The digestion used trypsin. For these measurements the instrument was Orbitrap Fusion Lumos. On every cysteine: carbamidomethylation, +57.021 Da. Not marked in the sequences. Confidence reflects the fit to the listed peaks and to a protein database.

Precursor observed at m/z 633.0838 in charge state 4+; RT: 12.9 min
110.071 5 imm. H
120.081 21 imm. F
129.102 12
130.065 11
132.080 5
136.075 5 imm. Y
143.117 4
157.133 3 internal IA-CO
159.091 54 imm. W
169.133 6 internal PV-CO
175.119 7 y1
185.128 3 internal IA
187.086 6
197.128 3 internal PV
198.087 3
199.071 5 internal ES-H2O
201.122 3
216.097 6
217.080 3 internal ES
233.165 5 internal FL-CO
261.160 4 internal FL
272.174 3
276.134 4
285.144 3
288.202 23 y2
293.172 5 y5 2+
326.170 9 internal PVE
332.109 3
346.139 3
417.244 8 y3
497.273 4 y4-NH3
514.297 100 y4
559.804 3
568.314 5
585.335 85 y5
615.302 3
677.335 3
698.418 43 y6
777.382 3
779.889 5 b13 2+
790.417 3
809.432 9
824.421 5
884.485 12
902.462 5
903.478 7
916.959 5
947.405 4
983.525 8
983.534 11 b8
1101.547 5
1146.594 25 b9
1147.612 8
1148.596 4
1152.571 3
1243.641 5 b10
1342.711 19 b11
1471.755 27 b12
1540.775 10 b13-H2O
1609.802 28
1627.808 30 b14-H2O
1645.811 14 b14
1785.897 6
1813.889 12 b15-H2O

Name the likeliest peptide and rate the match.
1. KIETFLNHYPVESSWIAPELR: very strong, 99%